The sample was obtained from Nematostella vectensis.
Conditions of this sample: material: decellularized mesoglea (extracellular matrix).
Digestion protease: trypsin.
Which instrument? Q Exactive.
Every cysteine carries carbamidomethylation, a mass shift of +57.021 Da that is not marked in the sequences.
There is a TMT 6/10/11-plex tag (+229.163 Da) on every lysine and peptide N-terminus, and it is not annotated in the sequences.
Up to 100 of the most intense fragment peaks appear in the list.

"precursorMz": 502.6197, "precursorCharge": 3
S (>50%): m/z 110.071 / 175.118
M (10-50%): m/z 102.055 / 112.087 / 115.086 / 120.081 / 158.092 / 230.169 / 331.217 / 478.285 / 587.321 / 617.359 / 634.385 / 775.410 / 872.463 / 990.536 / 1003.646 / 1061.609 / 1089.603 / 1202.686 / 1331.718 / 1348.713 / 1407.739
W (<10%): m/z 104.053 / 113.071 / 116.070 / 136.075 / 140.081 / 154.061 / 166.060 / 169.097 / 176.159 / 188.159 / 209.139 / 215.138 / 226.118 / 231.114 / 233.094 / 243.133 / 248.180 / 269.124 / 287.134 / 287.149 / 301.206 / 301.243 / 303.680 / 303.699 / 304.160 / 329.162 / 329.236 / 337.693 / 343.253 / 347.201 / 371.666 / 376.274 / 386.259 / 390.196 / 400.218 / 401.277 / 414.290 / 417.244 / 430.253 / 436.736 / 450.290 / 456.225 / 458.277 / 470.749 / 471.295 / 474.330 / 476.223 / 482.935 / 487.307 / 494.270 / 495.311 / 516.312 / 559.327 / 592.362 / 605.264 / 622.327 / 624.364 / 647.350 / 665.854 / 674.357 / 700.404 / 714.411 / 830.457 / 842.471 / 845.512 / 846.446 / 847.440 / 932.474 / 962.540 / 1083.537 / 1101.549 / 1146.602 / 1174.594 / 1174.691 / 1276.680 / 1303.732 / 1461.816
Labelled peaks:
175.118,y1
230.169,cleaved tag
872.463,y8
1089.603,b8
1061.609,a8
120.081,imm(F)
617.359,b3-NH3
112.087,imm(R-NH3)
634.385,b3
990.536,b7
158.092,y1-NH3
331.217,b1
478.285,b2
1202.686,b9
775.410,y7
1331.718,b10
102.055,imm(E)
104.053,imm(M)
962.540,a7
516.312,y4
417.244,y3
842.471,b6-NH3
1174.691,a9
430.253,b6++
714.411,b4-NH3
287.134,y2-NH3
226.118,int PAG
436.736,y8++
647.350,y5
1303.732,a10
456.225,int PAGMV
304.160,y2
400.218,y3-NH3
450.290,a2
Matches:
1. TFRPAGMVIER | confident, 99%
Modifications: only the fixed ones; Intensity explained: 52%; Bonds covered: 9 of 10; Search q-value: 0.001; Source protein: Laminin subunit beta-1 (NEMVEDRAFT_v1g187372, A7S9X8); Organism: Nematostella vectensis; Precursor neutral mass: 1504.837 Da